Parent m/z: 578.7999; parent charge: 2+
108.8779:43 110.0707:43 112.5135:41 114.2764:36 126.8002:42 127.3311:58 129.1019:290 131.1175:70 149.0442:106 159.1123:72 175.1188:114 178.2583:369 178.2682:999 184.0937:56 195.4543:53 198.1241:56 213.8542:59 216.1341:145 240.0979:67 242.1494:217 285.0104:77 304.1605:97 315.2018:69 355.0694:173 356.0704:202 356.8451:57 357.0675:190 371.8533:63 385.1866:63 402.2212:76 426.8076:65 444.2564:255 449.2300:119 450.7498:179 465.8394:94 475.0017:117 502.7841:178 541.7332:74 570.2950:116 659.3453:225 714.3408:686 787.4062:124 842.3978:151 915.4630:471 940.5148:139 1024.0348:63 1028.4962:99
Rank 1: KSVQPPSEER
Match probability: 0.99
Mods: none
Elemental formula: C48H81N15O18
Monoisotopic mass: 1155.5884 Da
Precursor error: -2.7 ppm
Intensity explained: 20%
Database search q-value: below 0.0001
Order not fixed by the main ion series: P5-E8
Annotation: 175.1188 [y1]; 304.1605 [y2]; 714.3408 [y6]; 842.3978 [y7]; 1028.4962 [y9]; 216.1341 [b2]; 315.2018 [b3]; 198.1241 [b2-H2O]

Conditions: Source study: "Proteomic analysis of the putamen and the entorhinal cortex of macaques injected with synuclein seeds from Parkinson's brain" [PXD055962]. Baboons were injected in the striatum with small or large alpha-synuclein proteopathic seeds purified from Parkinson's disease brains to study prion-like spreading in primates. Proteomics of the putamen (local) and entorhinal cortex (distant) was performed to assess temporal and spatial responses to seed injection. Experimental condition: organism: Papio (baboon). The protease here was trypsin. Instrument used: Orbitrap Fusion Lumos. Fragmentation used: HCD.